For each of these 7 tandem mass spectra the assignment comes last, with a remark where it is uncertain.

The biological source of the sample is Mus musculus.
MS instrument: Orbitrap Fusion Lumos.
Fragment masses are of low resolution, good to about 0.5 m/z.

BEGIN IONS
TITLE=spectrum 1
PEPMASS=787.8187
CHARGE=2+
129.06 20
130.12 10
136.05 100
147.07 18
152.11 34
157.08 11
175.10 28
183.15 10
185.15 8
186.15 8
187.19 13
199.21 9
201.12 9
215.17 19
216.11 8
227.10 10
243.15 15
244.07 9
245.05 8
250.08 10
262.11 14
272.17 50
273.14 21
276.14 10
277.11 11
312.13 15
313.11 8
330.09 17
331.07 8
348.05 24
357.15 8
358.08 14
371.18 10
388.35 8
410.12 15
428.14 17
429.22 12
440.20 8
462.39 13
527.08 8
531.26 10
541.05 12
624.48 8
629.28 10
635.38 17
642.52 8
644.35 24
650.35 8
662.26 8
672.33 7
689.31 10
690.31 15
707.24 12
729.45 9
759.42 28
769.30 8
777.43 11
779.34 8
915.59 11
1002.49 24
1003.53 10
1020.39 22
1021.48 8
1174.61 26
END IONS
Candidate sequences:
- SSQGDSGVDLS[+79.9663]AESR (prob. 65%)
- SS[+79.9663]QGDSGVDLSAESR (prob. 20%)
- S[+79.9663]SQGDSGVDLSAESR (prob. 10%)
Too few site-determining ions to place the modification firmly.
Labelled peaks, taking the likeliest candidate: 262.11 [y2] | 462.39 [y4] | 629.28 [y5] | 531.26 [y5-H3PO4] | 644.35 [y6-H3PO4] | 759.42 [y7-H3PO4] | 915.59 [y9-H3PO4] | 1002.49 [y10-H3PO4] | 1174.61 [y12-H3PO4] | 147.07 [a2] | 157.08 [b2-H2O or y1-H2O] | 175.10 [b2 or y1] | 1003.53 [y10-H3PO4 M+1]

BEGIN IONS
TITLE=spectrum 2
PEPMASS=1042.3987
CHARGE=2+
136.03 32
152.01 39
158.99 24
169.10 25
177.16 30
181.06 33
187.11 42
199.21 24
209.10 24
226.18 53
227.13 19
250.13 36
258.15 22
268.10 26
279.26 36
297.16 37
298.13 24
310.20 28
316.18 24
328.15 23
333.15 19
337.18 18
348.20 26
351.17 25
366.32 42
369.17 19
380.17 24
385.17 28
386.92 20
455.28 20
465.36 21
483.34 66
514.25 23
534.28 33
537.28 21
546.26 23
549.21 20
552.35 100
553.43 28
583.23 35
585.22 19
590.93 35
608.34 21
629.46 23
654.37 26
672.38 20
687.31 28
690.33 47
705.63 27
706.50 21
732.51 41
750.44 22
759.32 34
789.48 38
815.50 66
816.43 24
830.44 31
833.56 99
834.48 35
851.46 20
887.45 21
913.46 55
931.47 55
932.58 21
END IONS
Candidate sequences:
- KPASVS[+79.9663]PTT[+79.9663]PTS[+79.9663]PTEGEAS (prob. 55%)
- KPASVS[+79.9663]PTTPT[+79.9663]S[+79.9663]PTEGEAS (prob. 15%)
- KPASVS[+79.9663]PTT[+79.9663]PT[+79.9663]SPTEGEAS (prob. 5%)
- KPASVSPT[+79.9663]T[+79.9663]PTS[+79.9663]PTEGEAS (prob. 5%)
- something unlisted (prob. 20%)
Too few site-determining ions to place the modification firmly.
Labelled peaks, taking the likeliest candidate: 177.16 [y2] | 690.33 [y7] | 226.18 [b2] | 297.16 [b3] | 483.34 [b5] | 759.32 [y8-H3PO4] | 209.10 [b2-NH3] | 279.26 [b3-H2O] | 366.32 [b4-H2O] | 465.36 [b5-H2O] | 552.35 [b6-H3PO4] | 750.44 [b8-H3PO4] | 830.44 [b8-H2O] | 931.47 [b9-H3PO4] | 455.28 [a5] | 553.43 [b6-H3PO4 M+1] | 932.58 [b9-H3PO4 M+1]

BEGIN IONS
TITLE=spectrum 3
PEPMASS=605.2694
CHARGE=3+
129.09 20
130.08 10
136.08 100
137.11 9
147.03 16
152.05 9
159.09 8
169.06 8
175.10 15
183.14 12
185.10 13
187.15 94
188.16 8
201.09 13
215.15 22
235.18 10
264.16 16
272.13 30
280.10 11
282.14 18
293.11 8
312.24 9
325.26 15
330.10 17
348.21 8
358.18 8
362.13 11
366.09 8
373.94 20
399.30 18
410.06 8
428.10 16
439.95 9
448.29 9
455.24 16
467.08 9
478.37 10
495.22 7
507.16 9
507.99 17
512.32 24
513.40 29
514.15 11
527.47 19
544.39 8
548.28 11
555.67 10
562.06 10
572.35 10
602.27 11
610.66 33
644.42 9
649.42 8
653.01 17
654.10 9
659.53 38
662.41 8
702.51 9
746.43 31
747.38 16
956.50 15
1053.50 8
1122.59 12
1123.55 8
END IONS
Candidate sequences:
- TLS[+79.9663]DPPS[+79.9663]PLPHGPPNK (prob. 90%)
- T[+79.9663]LSDPPS[+79.9663]PLPHGPPNK (prob. 5%)
Too few site-determining ions to place the modification firmly.
Formula: C74H118N20O29P2 | Share of listed intensity explained: 42%
Labelled peaks, taking the likeliest candidate: 147.03 [y1] | 358.18 [y3] | 455.24 [y4] | 512.32 [y5] | 649.42 [y6] | 325.26 [y6++] | 746.43 [y7] | 373.94 [y7++] | 956.50 [y9] | 610.66 [y11++] | 659.53 [y12++] | 215.15 [b2] | 129.09 [y1-H2O] | 495.22 [y5-NH3] | 513.40 [y10-H3PO4++] | 1122.59 [y11-H3PO4] | 187.15 [a2] | 478.37 [b8++ or y13+++] | 747.38 [y7 M+1]

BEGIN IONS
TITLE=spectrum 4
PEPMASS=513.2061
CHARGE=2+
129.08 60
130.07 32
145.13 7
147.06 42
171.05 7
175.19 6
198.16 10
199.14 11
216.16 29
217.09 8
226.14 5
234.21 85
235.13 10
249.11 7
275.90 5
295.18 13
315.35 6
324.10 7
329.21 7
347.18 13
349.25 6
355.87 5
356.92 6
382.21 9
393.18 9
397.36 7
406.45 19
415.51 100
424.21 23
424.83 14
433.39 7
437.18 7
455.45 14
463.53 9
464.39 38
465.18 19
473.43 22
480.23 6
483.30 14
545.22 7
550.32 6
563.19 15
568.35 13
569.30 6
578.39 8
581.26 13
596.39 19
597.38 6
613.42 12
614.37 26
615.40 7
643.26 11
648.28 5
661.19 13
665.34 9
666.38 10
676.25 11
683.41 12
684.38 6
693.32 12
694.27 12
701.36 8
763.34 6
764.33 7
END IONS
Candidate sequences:
- RS[+79.9663]S[+79.9663]STISK (prob. 60%)
- RS[+79.9663]SS[+79.9663]TISK (prob. 20%)
- RS[+79.9663]SST[+79.9663]ISK (prob. 10%)
- RSS[+79.9663]S[+79.9663]TISK (prob. 5%)
Too few site-determining ions to place the modification firmly.
Labelled peaks, taking the likeliest candidate: 147.06 [y1] | 234.21 [y2] | 347.18 [y3] | 324.10 [b2] | 329.21 [y3-H2O] | 226.14 [b2-H3PO4] | 393.18 [b3-H3PO4] | 480.23 [b4-H3PO4] | 581.26 [b5-H3PO4] | 661.19 [b5-H2O] | 694.27 [b6-H3PO4] | 129.08 [a1] | 764.33 [a6] | 464.39 [prec-H3PO4++]

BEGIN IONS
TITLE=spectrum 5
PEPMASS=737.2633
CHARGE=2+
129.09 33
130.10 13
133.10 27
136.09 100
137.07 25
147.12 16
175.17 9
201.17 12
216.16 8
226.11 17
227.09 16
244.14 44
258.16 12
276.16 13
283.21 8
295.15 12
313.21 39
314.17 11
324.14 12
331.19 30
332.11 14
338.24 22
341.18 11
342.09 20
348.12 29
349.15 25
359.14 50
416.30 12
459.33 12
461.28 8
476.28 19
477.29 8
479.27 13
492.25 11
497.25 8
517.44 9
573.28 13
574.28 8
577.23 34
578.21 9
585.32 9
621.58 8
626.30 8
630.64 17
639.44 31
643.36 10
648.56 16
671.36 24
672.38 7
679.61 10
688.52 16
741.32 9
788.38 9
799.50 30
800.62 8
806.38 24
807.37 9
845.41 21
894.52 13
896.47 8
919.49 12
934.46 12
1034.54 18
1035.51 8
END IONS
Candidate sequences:
- DQDLY[+79.9663]S[+79.9663]DKSDK (prob. 70%)
- DQDLYS[+79.9663]DKS[+79.9663]DK (prob. 30%)
Too few site-determining ions to place the modification firmly.
Labelled peaks, taking the likeliest candidate: 147.12 [y1] | 244.14 [b2] | 359.14 [b3] | 129.09 [y1-H2O] | 459.33 [y4-H2O] | 741.32 [y6-H2O] | 226.11 [b2-H2O] | 341.18 [b3-H2O] | 342.09 [b3-NH3] | 216.16 [a2] | 331.19 [a3] | 688.52 [prec-H3PO4++]

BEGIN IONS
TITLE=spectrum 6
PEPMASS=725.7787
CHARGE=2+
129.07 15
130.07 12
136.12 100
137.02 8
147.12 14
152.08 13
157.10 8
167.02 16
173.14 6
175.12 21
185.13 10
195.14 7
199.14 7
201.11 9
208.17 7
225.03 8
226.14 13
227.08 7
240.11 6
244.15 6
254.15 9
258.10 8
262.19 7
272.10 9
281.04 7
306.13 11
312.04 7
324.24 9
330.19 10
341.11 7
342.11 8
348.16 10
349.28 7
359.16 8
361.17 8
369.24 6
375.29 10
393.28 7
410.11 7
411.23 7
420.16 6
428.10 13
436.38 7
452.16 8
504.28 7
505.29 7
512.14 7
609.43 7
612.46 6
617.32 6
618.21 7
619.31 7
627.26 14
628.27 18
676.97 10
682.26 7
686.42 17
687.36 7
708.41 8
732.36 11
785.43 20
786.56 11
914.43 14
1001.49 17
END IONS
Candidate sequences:
- SS[+79.9663]PSEVS[+79.9663]LEAER (prob. 90%)
- S[+79.9663]SPSEVS[+79.9663]LEAER (prob. 5%)
Too few site-determining ions to place the modification firmly.
Formula: C52H89N15O29P2 | Share of listed intensity explained: 27%
Labelled peaks, taking the likeliest candidate: 175.12 [y1] | 375.29 [y3] | 504.28 [y4] | 617.32 [y5] | 682.26 [y11++] | 686.42 [y6-H3PO4] | 785.43 [y7-H3PO4] | 914.43 [y8-H3PO4] | 1001.49 [y9-H3PO4] | 254.15 [b3-H3PO4] | 341.11 [b4-H3PO4] | 324.24 [a3] | 411.23 [a4] | 157.10 [b2-H3PO4 or y1-H2O] | 676.97 [prec-H3PO4++] | 687.36 [y6-H3PO4 M+1] | 786.56 [y7-H3PO4 M+1]

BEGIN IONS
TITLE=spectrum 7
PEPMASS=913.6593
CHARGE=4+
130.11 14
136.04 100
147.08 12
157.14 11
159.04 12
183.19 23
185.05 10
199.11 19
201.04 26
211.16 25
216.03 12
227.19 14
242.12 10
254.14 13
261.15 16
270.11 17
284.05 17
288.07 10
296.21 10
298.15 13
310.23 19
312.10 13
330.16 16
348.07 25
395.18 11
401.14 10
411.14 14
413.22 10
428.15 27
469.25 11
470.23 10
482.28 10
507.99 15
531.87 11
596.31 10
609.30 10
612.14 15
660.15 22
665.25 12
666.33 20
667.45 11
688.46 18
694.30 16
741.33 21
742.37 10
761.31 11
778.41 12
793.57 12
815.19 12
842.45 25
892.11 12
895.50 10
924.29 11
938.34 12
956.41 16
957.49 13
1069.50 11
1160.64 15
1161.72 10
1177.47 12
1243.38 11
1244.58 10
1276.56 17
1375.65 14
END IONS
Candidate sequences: no confident match